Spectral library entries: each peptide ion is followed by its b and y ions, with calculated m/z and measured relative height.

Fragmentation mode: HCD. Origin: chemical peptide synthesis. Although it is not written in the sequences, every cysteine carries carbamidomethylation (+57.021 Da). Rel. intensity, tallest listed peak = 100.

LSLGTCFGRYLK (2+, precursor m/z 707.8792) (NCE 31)
147.113 [38] y1 / 201.123 [64] b2 / 260.197 [14] y2 / 314.207 [14] b3 / 371.229 [3] b4 / 423.260 [5] y3 / 472.245 [13] y7^2+ / 496.753 [2] b9^2+ / 522.768 [17] y8^2+ / 551.279 [54] y9^2+
578.284 [4] b10^2+ / 607.821 [75] y10^2+ / 634.826 [2] b11^2+ / 636.383 [25] y5 / 651.337 [79] y11^2+ / 783.451 [33] y6 / 943.482 [55] y7 / 992.498 [8] b9 / 1044.530 [31] y8 / 1101.551 [100] y9
1155.562 [14] b10 / 1214.635 [27] y10 / 1268.646 [24] b11 / 1301.667 [13] y11

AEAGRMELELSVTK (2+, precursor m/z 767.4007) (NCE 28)
147.113 [38] y1 / 201.087 [16] b2 / 248.160 [100] y2 / 347.229 [16] y3 / 434.261 [27] y4 / 494.232 [11] b9^2+ / 547.345 [15] y5 / 550.774 [10] b10^2+ / 594.290 [21] b11^2+ / 667.361 [58] y12^2+
694.348 [18] b13^2+ / 789.472 [7] y7 / 858.414 [10] b8 / 987.456 [44] b9 / 1049.555 [10] y9 / 1100.541 [28] b10 / 1187.573 [50] b11 / 1286.641 [64] b12 / 1387.689 [18] b13

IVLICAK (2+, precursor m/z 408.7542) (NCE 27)
147.113 [2] y1 / 213.160 [28] b2 / 218.150 [3] y2 / 302.678 [1] y5^2+ / 326.244 [2] b3 / 352.212 [1] y6^2+ / 378.181 [24] y3 / 491.265 [18] y4 / 604.349 [100] y5 / 703.417 [24] y6